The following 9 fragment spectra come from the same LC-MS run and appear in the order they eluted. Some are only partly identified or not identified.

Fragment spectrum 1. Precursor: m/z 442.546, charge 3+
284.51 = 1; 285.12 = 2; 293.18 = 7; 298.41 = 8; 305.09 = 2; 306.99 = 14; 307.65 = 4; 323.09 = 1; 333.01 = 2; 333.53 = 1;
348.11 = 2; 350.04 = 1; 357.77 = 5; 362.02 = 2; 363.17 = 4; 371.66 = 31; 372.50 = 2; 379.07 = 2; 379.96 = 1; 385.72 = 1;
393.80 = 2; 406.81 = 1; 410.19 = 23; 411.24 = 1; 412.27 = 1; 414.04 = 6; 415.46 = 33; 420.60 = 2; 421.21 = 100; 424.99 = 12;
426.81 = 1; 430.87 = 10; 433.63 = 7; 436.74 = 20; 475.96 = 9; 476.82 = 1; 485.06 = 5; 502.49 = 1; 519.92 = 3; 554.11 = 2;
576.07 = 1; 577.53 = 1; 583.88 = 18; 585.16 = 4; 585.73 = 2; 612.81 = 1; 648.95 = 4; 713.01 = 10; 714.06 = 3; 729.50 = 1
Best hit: [+304.2071]-GNHEVM[+31.9898]M[+15.9949]R
Certainty: good
Also possible: none
Fragment annotation: b3++ 306.99, b4++ 371.66, b5++ 421.21, parent-H2O+++ 436.74, b2+ 475.96, b2+ 13C 476.82, y3+ 485.06, y4+ 583.88, a3+ 585.16, y5+ 713.01, y5+ 13C 714.06

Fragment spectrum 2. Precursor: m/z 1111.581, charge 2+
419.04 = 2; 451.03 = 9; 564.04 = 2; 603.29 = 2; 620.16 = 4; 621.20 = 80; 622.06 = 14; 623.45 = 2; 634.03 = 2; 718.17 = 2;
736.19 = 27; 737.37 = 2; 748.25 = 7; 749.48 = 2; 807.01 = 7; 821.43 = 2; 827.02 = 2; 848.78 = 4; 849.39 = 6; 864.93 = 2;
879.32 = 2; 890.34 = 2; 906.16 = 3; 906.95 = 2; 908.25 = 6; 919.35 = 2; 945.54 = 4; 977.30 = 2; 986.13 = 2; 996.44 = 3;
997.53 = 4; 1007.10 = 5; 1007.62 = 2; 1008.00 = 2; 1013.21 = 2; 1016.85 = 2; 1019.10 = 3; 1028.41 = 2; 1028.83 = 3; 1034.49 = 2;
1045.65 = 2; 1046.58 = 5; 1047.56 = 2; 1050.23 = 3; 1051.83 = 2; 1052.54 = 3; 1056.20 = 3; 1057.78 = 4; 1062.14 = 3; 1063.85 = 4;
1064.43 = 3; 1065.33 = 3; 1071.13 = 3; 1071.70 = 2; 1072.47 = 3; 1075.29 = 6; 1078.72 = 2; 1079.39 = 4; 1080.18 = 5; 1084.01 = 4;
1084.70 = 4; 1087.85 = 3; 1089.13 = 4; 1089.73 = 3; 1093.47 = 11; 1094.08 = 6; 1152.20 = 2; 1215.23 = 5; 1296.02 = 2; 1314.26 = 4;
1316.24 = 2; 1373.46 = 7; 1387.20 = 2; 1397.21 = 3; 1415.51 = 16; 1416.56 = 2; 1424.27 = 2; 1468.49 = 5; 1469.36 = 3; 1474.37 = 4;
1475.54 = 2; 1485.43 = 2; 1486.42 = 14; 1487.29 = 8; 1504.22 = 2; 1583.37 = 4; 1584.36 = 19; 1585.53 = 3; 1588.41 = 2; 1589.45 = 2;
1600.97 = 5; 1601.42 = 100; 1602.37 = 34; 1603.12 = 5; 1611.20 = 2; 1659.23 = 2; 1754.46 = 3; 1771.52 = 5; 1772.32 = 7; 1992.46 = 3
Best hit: [+304.2071]-NSQNTGTGSYTAN[+0.9840]GLK[+304.2071]
Certainty: firm
Also possible: none
Fragment annotation: b1+ 419.04, y1+ 451.03, y2+ 564.04, y3+ 621.20, y3+ 13C 622.06, b3+ 634.03, y4-H2O+ 718.17, y4+ 736.19, y4+ 13C 737.37, b4+ 748.25, b6+ 906.16, y6+ 908.25, b7+ 1007.10, b8+ 1064.43, b10+ 1314.26, y11+ 1373.46, b11+ 1415.51, b11+ 13C 1416.56, b12-H2O+ 1468.49, y12+ 1474.37, y12+ 13C 1475.54, b12+ 1486.42, b12+ 13C 1487.29, b13-H2O+ 1583.37, b13-NH3+ 1584.36, b13-NH3+ 13C 1585.53, b13+ 1601.42, b13+ 13C 1602.37, b15+ 1771.52, b15+ 13C 1772.32

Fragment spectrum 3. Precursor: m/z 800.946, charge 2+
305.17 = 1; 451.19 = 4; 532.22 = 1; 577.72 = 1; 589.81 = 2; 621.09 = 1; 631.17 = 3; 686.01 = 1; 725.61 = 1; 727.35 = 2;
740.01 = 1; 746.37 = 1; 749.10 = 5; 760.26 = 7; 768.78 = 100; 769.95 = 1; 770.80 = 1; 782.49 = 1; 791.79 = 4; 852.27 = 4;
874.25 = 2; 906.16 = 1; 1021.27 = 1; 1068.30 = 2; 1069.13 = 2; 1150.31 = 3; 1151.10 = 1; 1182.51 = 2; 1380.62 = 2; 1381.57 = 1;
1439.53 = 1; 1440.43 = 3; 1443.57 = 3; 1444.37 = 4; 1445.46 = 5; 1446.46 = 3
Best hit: [+304.2071]-NLVNEM[+15.9949]EK[+304.2071]
Certainty: good
Also possible: none
Fragment annotation: y1+ 451.19, b3+ 631.17, parent-H2O++ 791.79, b5+ 874.25, b6+ 1021.27, b7+ 1150.31

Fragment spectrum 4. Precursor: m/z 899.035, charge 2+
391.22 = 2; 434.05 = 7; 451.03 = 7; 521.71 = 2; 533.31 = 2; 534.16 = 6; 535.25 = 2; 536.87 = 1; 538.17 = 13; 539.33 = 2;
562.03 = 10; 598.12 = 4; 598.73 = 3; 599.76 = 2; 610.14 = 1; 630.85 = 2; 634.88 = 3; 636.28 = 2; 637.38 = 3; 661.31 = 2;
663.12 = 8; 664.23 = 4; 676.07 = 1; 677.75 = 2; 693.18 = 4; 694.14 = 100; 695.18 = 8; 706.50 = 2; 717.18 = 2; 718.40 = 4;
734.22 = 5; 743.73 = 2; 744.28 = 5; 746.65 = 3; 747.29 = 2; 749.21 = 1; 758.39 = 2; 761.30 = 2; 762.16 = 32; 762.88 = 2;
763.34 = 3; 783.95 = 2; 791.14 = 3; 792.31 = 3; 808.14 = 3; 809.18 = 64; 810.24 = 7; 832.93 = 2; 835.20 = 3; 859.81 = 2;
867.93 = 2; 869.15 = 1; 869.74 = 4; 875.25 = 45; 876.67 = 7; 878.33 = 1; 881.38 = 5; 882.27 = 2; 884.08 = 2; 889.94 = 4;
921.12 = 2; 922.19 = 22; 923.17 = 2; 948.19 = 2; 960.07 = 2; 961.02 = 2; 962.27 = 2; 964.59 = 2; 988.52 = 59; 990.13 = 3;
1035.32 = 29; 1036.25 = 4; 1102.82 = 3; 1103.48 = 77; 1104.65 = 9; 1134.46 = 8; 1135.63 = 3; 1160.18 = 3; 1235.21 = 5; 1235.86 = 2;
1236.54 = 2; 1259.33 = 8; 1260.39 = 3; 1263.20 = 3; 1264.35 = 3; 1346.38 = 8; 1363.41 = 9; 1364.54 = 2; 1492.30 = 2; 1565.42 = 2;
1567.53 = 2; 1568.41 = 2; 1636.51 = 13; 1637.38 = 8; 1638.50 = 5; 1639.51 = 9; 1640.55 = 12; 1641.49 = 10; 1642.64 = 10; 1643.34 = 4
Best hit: [+304.2071]-EQTVIIN[+0.9840]GVSK[+304.2071]
Certainty: firm
Also possible: none
Fragment annotation: y1+ 451.03, a2+ 534.16, y2+ 538.17, y2+ 13C 539.33, b2+ 562.03, b3+ 663.12, b3+ 13C 664.23, y4+ 694.14, y4+ 13C 695.18, a4+ 734.22, b4-H2O+ 744.28, b4+ 762.16, y5-H2O+ 791.14, y5+ 809.18, y5+ 13C 810.24, b5+ 875.25, parent-H2O++ 889.94, y6+ 922.19, y6+ 13C 923.17, b6+ 988.52, y7+ 1035.32, y7+ 13C 1036.25, b7+ 1103.48, b7+ 13C 1104.65, y8+ 1134.46, y8+ 13C 1135.63, b9+ 1259.33, b9+ 13C 1260.39, y10+ 1363.41, y10+ 13C 1364.54

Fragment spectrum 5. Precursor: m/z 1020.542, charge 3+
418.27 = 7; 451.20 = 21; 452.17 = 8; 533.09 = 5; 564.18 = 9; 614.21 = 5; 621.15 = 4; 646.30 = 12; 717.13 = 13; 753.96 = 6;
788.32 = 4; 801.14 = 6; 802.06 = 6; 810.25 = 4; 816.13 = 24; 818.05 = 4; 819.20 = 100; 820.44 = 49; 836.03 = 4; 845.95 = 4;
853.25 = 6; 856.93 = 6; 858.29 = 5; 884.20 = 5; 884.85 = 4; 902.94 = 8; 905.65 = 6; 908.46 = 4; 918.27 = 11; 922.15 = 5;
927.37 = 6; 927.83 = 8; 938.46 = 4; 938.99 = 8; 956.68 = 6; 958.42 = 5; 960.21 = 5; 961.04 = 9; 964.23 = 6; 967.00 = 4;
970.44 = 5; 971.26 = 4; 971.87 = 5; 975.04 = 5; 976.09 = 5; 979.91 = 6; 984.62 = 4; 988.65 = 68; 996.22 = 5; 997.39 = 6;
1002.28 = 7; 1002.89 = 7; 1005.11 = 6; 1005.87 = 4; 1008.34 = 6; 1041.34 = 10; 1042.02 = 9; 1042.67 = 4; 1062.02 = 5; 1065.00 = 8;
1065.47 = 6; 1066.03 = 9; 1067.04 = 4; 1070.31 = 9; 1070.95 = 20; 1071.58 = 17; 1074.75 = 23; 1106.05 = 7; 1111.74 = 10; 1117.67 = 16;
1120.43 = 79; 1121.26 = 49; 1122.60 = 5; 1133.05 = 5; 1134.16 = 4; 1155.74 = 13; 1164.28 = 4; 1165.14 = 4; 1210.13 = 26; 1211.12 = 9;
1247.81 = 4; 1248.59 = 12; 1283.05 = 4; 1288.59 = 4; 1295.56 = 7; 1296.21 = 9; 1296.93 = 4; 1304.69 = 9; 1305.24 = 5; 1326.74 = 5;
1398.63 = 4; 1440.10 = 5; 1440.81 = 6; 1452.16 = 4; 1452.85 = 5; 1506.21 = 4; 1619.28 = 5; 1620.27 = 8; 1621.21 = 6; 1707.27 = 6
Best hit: [+304.2071]-EVQTGSVEENEISSTVM[+15.9949]VPGTLK[+304.2071] with an M+1 precursor
Certainty: good
Also possible: none
Fragment annotation: y1+ 451.20, y1+ 13C 452.17, y2+ 564.18, b12++ 810.25, y5+ or b5+ 819.20, y6+ 918.27, b16-H2O++ 988.65, y7+ 1065.47, b17++ 1070.95, y18++ or b18++ 1120.43, y9-NH3+ or b21++ 1248.59, b22++ 1304.69

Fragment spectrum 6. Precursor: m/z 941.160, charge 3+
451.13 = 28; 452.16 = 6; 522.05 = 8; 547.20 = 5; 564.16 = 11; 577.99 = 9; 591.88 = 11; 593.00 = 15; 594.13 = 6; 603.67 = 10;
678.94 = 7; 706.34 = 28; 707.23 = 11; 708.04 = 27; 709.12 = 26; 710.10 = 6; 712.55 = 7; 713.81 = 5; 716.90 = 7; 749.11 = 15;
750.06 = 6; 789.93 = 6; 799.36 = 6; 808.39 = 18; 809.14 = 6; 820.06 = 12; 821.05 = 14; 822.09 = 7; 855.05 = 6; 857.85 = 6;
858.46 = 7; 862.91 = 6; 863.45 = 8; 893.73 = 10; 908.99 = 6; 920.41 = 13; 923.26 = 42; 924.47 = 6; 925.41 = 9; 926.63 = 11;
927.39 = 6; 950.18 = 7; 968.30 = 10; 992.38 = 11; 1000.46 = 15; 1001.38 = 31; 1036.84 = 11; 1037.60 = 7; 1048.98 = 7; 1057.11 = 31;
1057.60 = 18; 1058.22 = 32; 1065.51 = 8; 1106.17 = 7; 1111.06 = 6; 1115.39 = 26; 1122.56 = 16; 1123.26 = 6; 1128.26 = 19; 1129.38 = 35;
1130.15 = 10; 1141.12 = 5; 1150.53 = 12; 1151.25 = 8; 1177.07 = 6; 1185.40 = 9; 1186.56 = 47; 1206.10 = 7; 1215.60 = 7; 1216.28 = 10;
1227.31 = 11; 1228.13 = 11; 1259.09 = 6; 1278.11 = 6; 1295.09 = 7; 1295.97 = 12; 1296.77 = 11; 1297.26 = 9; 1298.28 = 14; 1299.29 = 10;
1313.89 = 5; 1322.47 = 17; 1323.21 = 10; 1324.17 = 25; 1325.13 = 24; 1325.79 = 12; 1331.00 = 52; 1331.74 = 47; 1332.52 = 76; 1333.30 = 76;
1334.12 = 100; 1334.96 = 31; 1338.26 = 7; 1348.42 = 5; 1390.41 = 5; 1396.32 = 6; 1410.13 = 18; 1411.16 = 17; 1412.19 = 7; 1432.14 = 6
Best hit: unidentified

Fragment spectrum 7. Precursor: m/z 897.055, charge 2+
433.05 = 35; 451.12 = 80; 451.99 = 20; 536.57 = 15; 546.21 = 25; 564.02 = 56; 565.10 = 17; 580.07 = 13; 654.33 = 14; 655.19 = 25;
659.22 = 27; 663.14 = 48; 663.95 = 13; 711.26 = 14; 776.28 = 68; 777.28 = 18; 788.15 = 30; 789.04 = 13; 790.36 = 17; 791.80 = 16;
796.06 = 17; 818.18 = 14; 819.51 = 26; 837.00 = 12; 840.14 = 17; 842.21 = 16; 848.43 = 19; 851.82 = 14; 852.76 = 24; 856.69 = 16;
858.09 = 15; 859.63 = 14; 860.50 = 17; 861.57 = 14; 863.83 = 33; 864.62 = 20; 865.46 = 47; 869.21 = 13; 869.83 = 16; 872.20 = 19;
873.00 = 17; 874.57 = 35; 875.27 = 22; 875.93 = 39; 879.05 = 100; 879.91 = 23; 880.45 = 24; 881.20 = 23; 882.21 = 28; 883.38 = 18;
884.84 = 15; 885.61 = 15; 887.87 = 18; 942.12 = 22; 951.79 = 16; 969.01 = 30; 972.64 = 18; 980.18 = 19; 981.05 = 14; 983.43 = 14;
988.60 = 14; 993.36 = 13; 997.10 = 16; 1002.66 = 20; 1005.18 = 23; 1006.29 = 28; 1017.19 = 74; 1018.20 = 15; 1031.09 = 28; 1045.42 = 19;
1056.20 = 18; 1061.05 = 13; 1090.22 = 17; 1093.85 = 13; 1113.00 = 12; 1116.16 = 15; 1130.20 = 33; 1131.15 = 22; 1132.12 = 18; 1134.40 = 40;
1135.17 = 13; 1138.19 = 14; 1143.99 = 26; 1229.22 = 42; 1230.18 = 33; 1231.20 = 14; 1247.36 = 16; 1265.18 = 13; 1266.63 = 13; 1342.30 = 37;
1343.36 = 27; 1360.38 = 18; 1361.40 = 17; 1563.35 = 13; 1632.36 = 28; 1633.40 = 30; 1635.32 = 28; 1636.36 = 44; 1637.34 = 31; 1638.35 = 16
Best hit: [+304.2071]-QLIENDIVLK[+304.2071]
Certainty: firm
Also possible: none
Fragment annotation: b1+ 433.05, y1+ 451.12, y1+ 13C 451.99, b2+ or y2-H2O+ 546.21, y2+ 564.02, y2+ 13C 565.10, b3+ 659.22, y3+ 663.14, y3+ 13C 663.95, y4+ 776.28, y4+ 13C 777.28, b4+ 788.15, b4+ 13C 789.04, parent-H2O++ 887.87, y6+ 1005.18, b6+ 1017.19, b6+ 13C 1018.20, b7+ 1130.20, b7+ 13C 1131.15, y7+ 1134.40, b8+ 1229.22, b8+ 13C 1230.18, y8+ 1247.36, b9+ 1342.30, b9+ 13C 1343.36, y9+ 1360.38, y9+ 13C 1361.40

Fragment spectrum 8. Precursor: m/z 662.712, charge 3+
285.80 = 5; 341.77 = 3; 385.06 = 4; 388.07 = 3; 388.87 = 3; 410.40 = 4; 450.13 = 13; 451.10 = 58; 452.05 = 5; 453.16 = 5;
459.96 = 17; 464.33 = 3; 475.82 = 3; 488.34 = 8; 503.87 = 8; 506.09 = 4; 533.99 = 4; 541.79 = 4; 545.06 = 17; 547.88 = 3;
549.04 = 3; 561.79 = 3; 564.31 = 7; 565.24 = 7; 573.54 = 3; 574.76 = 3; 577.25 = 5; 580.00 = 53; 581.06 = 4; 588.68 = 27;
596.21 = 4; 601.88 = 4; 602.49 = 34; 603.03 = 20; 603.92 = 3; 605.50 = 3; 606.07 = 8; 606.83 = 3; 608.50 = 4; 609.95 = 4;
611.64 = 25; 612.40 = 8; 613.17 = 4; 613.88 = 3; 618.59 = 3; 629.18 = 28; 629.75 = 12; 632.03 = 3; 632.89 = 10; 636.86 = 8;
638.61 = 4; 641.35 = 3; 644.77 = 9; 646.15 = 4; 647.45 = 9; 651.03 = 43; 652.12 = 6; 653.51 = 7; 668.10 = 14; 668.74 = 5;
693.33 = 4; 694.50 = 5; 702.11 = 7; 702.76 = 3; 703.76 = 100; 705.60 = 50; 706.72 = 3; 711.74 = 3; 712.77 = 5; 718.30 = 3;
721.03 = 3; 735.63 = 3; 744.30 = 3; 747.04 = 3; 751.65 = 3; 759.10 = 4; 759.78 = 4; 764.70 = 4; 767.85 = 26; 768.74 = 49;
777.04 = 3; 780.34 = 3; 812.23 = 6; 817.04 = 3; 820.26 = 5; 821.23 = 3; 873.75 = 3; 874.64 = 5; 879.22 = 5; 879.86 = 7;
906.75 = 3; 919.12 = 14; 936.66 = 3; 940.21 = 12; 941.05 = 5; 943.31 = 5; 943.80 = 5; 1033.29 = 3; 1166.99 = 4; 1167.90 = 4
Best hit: [+304.2071]-SVETVVSDTLAEK[+304.2071]
Certainty: firm
Also possible: none
Fragment annotation: y1+ 451.10, y1+ 13C 452.05, b6++ 459.96, y2+ 580.00, y2+ 13C 581.06, b9-H2O++ 602.49, b9++ 611.64, y3+ 651.03, y3+ 13C 652.12, b10++ 668.10, b11++ 703.76, b4+ 721.03, b12++ 768.74, b5+ 820.26, b5+ 13C 821.23, b6+ 919.12

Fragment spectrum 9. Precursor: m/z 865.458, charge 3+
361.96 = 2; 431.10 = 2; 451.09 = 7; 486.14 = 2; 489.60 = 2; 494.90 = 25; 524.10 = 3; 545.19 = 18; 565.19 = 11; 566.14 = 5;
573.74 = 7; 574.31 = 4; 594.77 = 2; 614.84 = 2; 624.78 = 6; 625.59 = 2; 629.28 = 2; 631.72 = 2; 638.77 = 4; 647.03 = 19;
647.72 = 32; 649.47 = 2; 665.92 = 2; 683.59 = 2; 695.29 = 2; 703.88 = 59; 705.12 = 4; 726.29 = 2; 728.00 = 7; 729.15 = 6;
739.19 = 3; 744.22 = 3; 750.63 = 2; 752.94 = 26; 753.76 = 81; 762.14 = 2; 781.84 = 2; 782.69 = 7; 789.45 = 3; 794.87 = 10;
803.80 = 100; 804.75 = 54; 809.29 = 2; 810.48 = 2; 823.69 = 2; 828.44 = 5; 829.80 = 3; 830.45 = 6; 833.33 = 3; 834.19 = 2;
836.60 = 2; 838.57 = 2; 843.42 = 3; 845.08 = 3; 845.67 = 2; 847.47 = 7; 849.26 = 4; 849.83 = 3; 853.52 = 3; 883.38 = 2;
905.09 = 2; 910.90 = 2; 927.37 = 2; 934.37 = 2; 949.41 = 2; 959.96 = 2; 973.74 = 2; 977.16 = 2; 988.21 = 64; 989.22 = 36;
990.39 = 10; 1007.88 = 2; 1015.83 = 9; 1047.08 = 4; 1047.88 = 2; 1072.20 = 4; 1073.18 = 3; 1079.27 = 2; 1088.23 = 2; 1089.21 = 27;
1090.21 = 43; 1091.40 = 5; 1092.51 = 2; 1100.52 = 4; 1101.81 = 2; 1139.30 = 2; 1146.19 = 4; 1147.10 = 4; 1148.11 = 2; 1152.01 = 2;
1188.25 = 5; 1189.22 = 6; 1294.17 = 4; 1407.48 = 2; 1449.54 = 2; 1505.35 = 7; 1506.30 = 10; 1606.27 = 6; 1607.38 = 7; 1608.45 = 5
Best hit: [+304.2071]-AEEAGVDAVM[+15.9949]LVTPYYNK[+304.2071]
Certainty: firm
Also possible: none
Fragment annotation: y1+ 451.09, y5++ 494.90, y6++ 545.19, y2+ 565.19, y2+ 13C 566.14, b9++ 573.74, b10++ 647.72, b11++ 703.88, y3+ 728.00, b12++ 753.76, b13-H2O++ 794.87, b13++ 803.80, y5+ 988.21, y5+ 13C 989.22, b16++ 1015.83, b8+ 1047.08, y6+ 1089.21, b9+ 1146.19, y7+ 1188.25, b12+ 1505.35

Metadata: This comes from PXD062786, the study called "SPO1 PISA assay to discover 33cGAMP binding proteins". Taxon: Bacillus phage SPO1. The sample: material: phage-infected cell lysate; extract: soluble protein after heat treatment (PISA); multiplexed conditions: buffer control, 3′3′-cGAMP 200 µM, 3′3′-cGG 200 µM; heat gradient 48–58 °C. The digesting enzyme was trypsin. Fragmentation was carried out by CID, with Orbitrap Eclipse as the instrument. Expect fragment mass errors of up to 0.5 m/z.